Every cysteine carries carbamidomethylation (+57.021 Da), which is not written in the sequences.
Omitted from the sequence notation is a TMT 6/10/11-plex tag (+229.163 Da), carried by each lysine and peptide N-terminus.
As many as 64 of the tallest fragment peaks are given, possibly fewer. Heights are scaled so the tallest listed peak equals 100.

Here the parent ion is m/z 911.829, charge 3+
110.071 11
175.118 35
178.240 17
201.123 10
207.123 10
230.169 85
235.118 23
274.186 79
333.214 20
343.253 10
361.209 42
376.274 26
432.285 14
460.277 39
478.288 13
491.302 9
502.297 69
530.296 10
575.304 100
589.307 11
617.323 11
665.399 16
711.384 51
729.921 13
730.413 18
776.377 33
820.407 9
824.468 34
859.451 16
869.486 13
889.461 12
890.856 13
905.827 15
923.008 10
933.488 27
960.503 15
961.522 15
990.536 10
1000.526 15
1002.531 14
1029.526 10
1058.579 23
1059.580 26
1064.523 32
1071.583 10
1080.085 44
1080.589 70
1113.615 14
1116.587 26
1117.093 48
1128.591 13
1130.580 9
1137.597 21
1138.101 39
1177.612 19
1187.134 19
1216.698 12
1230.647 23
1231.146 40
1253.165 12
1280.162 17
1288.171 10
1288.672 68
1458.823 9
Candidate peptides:
1. MVN(deam)SNLASVEELKEIDVEVR [near certain]
Modifications: deamidation on N3
Elemental formula: C112[13C]8H203N27[15N]2O40S
Calculated monoisotopic mass: 2732.4672 Da
Matched intensity: 66%
Bond coverage: 15 of 19
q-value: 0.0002
Order taken from the database: S4-N5, S8-E10, V17-E18
Assignments: 175.118 (y1); 230.169 (cleaved tag); 274.186 (y2); 333.214 (a1); 361.209 (b1); 432.285 (a2); 460.277 (b2); 502.297 (y4); 575.304 (b3); 617.323 (y5); 665.399 (y9^2); 729.921 (y10^2); 730.413 (y6); 776.377 (b5); 859.451 (y7); 889.461 (b6); 905.827 (prec-18^3); 923.008 (y14^2); 960.503 (b7); 961.522 (b7 isotope); 1002.531 (b14^2); 1029.526 (b8-18); 1071.583 (y17-17^2); 1080.085 (y17^2); 1080.589 (y17^2 isotope); 1116.587 (b16^2); 1117.093 (b16^2 isotope); 1128.591 (b9-18); 1137.597 (y18^2); 1138.101 (y18^2 isotope); 1187.134 (y19^2); 1216.698 (y8); 1230.647 (b18^2); 1231.146 (b18^2 isotope); 1458.823 (y10)

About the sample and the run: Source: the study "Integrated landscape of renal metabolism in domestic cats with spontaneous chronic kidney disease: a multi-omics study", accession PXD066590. Source organism: Felis catus. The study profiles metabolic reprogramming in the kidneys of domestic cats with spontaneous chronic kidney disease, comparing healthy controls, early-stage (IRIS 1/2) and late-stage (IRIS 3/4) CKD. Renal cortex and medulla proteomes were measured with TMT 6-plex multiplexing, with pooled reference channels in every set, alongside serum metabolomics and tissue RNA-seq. Conditions of this sample: material: kidney cortex. Enzyme used for proteolysis: trypsin. Instrument for these spectra: Orbitrap Fusion Lumos.